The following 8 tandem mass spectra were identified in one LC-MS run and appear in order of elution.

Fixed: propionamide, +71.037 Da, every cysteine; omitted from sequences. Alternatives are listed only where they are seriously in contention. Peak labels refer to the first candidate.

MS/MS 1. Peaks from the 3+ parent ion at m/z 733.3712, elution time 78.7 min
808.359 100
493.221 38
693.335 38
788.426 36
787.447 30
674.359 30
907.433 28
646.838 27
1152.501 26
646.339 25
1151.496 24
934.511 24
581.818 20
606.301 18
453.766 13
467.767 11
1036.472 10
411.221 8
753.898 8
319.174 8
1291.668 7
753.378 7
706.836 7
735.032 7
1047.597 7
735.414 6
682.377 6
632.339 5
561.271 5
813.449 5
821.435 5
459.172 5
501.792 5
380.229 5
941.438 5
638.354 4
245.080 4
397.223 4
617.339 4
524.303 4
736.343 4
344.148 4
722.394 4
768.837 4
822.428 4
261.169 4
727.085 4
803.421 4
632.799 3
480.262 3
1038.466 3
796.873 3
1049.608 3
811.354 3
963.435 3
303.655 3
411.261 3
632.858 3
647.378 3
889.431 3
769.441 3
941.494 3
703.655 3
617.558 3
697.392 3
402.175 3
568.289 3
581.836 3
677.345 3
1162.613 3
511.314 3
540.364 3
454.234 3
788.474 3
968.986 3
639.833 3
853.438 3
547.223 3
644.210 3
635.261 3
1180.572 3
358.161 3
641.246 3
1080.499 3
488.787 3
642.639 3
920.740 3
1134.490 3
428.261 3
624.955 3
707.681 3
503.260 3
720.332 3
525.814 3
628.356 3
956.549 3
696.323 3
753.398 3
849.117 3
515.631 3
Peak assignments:
319.174,y3 +GSR
493.221,y4 +C
606.301,y5 +L
303.655,y5²⁺
693.335,y6 +S
808.359,y7 +D
907.433,y8 +V
1036.472,y9 +E
1151.496,y10 +D
632.799,y11²⁺ +I
561.271,b5
674.359,b6 +I
787.447,b7 +I
934.511,b8 +F
467.767,b8²⁺
1047.597,b9 +I
524.303,b9²⁺
1162.613,b10 +D
581.818,b10²⁺
1291.668,b11 +E
646.339,b11²⁺
753.378,b13²⁺ +VD
853.438,b15²⁺ +SL
968.986,b17²⁺ +CG
889.431,y8-H2O
1134.490,y10-NH3
769.441,b7-H2O
358.161,internal IDE
411.261,internal PSII
459.172,internal DEVD
646.838,b11²⁺ 13C
1152.501,y10 13C
Interpretation: [Gln->pyro-Glu]-QHKPSIIFIDEVDSLCGSR
Posterior probability: 99%
Chemical formula: C96H152N26O31S
Precursor error: +3.6 ppm

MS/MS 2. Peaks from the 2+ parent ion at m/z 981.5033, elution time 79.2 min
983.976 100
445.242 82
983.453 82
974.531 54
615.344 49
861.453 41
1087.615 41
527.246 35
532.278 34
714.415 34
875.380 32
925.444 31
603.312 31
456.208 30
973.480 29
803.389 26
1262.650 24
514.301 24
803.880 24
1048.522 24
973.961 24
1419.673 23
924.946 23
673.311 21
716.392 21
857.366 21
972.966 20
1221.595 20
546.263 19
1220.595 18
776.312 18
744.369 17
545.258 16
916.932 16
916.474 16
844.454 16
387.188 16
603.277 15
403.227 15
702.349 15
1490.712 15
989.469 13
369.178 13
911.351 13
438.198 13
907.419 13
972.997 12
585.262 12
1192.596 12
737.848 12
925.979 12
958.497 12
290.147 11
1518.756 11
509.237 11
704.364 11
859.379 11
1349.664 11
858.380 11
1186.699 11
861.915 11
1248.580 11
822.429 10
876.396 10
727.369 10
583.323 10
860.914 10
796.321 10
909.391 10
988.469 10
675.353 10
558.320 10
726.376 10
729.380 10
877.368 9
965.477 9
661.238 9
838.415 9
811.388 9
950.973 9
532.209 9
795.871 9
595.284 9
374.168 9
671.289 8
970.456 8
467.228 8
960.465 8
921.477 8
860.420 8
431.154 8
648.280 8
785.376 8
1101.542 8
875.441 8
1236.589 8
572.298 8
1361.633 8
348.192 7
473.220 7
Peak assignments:
348.192,y4
445.242,y5 +P
558.320,y6 +L
615.344,y7 +G
714.415,y8 +V
861.453,y9 +M[Oxidation]
974.531,y10 +L
1087.615,y11 +I
1186.699,y12 +V
473.220,b4
776.312,b6 +CE
875.380,b7 +V
988.469,b8 +I
1101.542,b9 +L
1248.580,b10 +M[Oxidation]
857.366,b7-H2O
970.456,b8-H2O
960.465,a8
1220.595,a10
972.997,parent-NH3²⁺
532.209,internal ECEV
1221.595,a10 13C
Interpretation: TIEECEVILM[Oxidation]VGLPGSGK
Posterior probability: 99%
Chemical formula: C84H144N20O29S2
Precursor error: +3.6 ppm

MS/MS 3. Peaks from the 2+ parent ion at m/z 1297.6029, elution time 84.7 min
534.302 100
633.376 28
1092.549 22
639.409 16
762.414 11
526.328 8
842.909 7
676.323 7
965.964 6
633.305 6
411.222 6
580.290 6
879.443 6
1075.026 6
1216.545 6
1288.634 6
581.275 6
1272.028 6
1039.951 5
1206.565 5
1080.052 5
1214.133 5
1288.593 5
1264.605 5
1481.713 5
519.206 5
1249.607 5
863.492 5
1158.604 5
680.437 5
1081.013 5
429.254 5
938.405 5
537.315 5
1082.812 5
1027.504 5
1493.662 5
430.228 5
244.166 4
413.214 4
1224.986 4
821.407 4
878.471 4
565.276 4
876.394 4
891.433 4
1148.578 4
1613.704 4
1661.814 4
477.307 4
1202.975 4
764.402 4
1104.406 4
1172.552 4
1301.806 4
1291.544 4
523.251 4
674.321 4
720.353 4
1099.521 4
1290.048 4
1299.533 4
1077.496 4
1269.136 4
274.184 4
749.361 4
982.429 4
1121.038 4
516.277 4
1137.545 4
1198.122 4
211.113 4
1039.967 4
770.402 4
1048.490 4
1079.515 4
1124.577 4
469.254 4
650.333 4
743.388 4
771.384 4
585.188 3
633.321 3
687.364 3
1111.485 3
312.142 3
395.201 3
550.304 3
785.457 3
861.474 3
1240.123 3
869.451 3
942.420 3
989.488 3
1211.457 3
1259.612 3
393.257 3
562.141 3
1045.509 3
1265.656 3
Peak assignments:
274.184,y2 +VR
534.302,y4 +PY
633.376,y5 +V
762.414,y6 +E
861.474,y7 +V
1249.607,y11
1493.662,y13 +DE
526.328,b5
639.409,b6 +L
1288.593,parent-H2O²⁺
Interpretation: ALVLELCCNDESGEDVEVPYVR
Posterior probability: 90%
Chemical formula: C110H176N28O40S2
Precursor error: -4.9 ppm

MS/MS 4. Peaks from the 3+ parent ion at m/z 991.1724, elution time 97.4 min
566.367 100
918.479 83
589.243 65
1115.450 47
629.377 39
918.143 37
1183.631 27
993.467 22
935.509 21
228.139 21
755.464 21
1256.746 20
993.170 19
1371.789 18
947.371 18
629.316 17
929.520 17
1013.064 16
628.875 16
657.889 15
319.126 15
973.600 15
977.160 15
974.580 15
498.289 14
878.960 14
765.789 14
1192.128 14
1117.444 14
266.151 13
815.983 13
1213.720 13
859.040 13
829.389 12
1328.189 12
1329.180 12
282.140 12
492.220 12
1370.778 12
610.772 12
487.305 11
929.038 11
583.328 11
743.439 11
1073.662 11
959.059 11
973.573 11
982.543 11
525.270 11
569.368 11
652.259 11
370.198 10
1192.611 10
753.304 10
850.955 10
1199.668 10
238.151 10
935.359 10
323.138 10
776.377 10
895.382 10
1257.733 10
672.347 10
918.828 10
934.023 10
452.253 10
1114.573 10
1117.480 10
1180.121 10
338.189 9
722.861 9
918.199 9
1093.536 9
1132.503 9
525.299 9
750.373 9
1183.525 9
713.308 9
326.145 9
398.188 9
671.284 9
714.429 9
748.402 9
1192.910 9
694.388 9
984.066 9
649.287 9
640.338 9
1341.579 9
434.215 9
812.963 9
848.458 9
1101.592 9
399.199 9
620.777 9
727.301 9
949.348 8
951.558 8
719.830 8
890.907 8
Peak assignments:
566.367,y5
973.600,y8 +FLF
487.305,y8²⁺
1256.746,y11 +PSV
628.875,y11²⁺
1370.778,y13 +GG
815.983,y15²⁺ +FL
1013.064,y19²⁺
1192.128,y22²⁺ +PSC
589.243,b5
947.371,b8 +PSC
1115.450,b10 +PA
1341.579,b12 +PE
1183.631,y22-NH3²⁺
266.151,internal PAP
1371.789,y13 13C
Interpretation: YGPPCPSCPAPEFLGGPSVFLFPPKPK
Posterior probability: 90%
Chemical formula: C142H207N31O35S2
Precursor error: +4.8 ppm

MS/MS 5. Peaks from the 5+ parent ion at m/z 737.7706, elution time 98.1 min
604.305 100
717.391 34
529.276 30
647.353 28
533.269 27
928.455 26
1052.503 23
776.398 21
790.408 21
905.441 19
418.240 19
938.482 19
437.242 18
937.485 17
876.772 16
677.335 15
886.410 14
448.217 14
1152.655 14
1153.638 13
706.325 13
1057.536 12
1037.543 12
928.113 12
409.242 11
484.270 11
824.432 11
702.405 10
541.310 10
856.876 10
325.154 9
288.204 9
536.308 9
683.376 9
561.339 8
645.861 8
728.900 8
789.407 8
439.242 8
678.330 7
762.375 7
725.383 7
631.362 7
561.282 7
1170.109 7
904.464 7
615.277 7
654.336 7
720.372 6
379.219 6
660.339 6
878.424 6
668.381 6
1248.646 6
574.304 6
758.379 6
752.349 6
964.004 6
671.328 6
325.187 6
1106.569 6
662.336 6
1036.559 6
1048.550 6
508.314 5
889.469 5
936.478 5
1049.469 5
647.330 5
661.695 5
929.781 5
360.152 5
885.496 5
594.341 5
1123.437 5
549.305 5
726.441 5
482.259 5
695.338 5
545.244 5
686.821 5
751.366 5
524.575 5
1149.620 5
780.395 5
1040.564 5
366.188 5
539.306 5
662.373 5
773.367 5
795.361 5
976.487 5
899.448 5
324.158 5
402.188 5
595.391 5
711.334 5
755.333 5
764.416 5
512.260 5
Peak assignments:
418.240,y4
533.269,y5 +D
604.305,y6 +A
717.391,y7 +L
1057.536,y10 +PGW
529.276,y10²⁺
795.361,y14²⁺
484.270,b5
668.381,b7 +LA
1152.655,b12
661.695,b19³⁺
1048.550,b20²⁺ +L
1170.109,b22²⁺ +DQ
780.395,b22³⁺
876.772,b24³⁺ +CD
928.113,b26³⁺ +PG
728.900,b15-NH3²⁺
928.455,b26³⁺ 13C
Interpretation: RQGAALASVGQLHLAWHEGLDQCDPGWLADGSVR
Posterior probability: 90%
Chemical formula: C160H246N50O49S
Precursor error: +4.1 ppm

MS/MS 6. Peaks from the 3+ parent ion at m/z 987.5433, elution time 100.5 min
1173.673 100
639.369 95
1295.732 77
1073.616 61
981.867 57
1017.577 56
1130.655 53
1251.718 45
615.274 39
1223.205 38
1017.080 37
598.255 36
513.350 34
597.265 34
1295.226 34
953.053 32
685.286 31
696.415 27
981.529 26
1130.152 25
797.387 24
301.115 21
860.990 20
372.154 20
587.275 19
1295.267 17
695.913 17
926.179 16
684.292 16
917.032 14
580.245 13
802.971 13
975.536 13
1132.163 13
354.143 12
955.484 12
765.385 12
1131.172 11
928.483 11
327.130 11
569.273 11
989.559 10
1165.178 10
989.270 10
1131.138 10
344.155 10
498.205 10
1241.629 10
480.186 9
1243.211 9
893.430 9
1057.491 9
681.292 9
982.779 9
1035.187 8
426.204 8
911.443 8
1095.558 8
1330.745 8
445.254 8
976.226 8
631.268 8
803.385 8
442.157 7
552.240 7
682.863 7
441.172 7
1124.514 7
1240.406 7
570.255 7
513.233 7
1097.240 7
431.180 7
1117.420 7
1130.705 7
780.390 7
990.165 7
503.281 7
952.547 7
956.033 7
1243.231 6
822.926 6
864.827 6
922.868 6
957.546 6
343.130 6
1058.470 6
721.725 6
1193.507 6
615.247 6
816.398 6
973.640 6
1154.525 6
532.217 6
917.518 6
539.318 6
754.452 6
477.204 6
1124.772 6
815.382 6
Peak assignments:
513.350,y4
639.369,y11²⁺
695.913,y12²⁺ +L
802.971,y14²⁺ +TI
917.032,y16²⁺ +LD
952.547,y17²⁺ +A
1017.080,y18²⁺ +E
1073.616,y19²⁺ +L
1130.152,y20²⁺ +L
1173.673,y21²⁺ +S
1223.205,y22²⁺ +V
1251.718,y23²⁺ +G
1295.226,y24²⁺ +S
1330.745,y25²⁺ +A
301.115,b3 +EGN
372.154,b4 +A
615.274,b7 +SGV
815.382,b9 +SL
928.483,b10 +L
1241.629,b13 +EAL
1165.178,y21-NH3²⁺
1243.211,y23-NH3²⁺
354.143,b4-H2O
441.172,b5-H2O
442.157,b5-NH3
597.265,b7-H2O
598.255,b7-NH3
684.292,b8-H2O
685.286,b8-NH3
797.387,b9-H2O
911.443,b10-NH3
344.155,a4
587.275,a7
981.529,parent-H2O³⁺
981.867,parent-NH3³⁺
696.415,y12²⁺ 13C
1017.577,y18²⁺ 13C
1130.655,y20²⁺ 13C
1295.732,y24²⁺ 13C
Interpretation: EGNASGVSLLEALDTILPPTRPTDKPLR
Posterior probability: 99%
Chemical formula: C129H218N36O43
Precursor error: +3.4 ppm

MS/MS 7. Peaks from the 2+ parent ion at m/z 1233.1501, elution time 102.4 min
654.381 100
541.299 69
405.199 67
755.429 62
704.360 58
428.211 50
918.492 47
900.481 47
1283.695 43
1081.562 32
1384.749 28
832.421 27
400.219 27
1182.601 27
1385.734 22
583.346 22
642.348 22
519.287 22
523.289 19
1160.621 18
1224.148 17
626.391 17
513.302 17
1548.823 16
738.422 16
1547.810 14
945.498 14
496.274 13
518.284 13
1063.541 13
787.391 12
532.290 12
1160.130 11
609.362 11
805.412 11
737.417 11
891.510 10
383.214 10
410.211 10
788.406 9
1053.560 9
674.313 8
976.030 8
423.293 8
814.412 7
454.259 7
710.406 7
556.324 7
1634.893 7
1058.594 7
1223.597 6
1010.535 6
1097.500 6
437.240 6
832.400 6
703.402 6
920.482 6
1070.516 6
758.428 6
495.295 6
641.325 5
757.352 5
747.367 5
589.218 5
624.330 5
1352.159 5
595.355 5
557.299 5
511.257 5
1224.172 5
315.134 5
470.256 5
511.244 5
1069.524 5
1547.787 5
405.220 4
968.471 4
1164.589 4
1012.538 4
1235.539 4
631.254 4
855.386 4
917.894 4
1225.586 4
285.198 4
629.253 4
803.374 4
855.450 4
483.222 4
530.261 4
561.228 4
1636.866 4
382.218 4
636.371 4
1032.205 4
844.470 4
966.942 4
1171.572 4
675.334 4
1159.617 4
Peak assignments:
405.199,y3 +KEE
518.284,y4 +L
704.360,y5 +W
832.421,y6 +Q
945.498,y7 +L
1058.594,y8 +L
1283.695,y10 +PQ
642.348,y10²⁺
1384.749,y11 +T
1547.810,y12 +Y
315.134,b4
428.211,b5 +I
541.299,b6 +I
654.381,b7 +I
755.429,b8 +T
918.492,b9 +Y
1081.562,b10 +Y
1182.601,b11 +T
1159.617,b20²⁺
814.412,y6-H2O
1010.535,y16-H2O²⁺
1160.130,y19-H2O²⁺
1160.621,y19-NH3²⁺
410.211,b5-H2O
523.289,b6-H2O
636.371,b7-H2O
737.417,b8-H2O
900.481,b9-H2O
1063.541,b10-H2O
1164.589,b11-H2O
400.219,a5
513.302,a6
626.391,a7
1053.560,a10
1224.148,parent-H2O²⁺
556.324,internal QWLK
1548.823,y12 13C
Interpretation: AGADIIITYYTPQLLQWLKEE
Posterior probability: 99%
Chemical formula: C116H177N25O34
Precursor error: -1.4 ppm

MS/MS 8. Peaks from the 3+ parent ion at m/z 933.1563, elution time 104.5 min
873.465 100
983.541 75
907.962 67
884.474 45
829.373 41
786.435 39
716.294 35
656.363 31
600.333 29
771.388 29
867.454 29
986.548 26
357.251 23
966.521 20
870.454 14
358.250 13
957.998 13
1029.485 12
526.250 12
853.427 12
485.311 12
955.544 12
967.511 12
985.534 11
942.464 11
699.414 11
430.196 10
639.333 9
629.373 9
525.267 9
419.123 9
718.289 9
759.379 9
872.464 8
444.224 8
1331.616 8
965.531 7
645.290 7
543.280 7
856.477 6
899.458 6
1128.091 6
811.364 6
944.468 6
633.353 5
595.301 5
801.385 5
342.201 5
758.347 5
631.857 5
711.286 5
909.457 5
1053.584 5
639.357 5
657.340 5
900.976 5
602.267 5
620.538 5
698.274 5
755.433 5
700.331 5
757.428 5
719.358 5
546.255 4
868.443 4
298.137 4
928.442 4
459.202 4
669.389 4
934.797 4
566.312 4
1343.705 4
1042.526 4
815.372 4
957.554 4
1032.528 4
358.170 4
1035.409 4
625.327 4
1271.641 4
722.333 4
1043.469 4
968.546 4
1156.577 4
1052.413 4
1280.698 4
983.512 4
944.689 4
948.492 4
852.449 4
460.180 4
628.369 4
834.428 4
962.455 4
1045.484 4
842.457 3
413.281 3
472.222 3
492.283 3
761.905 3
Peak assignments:
357.251,y3 +PLK
485.311,y4 +Q
600.333,y5 +D
699.414,y6 +V
786.435,y7 +S
873.465,y8 +S
986.548,y9 +L
1343.705,y12 +EDL
759.379,y13²⁺ +C
907.962,y16²⁺ +PSL
1128.091,y20²⁺
430.196,b4
543.280,b5 +L
656.363,b6 +I
771.388,b7 +D
884.474,b8 +L
983.541,b9 +V
1280.698,b12 +PSL
968.546,y9-H2O
899.458,y16-NH3²⁺
948.492,y17-H2O²⁺
298.137,b3-NH3
525.267,b5-H2O
526.250,b5-NH3
639.333,b6-NH3
867.454,b8-NH3
965.531,b9-H2O
966.521,b9-NH3
628.369,a6
856.477,a8
955.544,a9
342.201,internal DLI
419.123,internal CED
472.222,internal PSLC
716.294,internal PSLCED
Interpretation: NLSDLIDLVPSLCEDLLSSVDQPLK
Posterior probability: 99%
Chemical formula: C122H205N29O43S
Precursor error: +0.1 ppm

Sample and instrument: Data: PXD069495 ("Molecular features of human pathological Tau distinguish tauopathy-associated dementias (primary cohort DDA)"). Sample origin: Homo sapiens. Sample details: material: cerebral cortex; clinical group: chronic traumatic encephalopathy; extract: sarkosyl-insoluble fraction. Digest: trypsin. What were the spectra measured on? timsTOF Pro.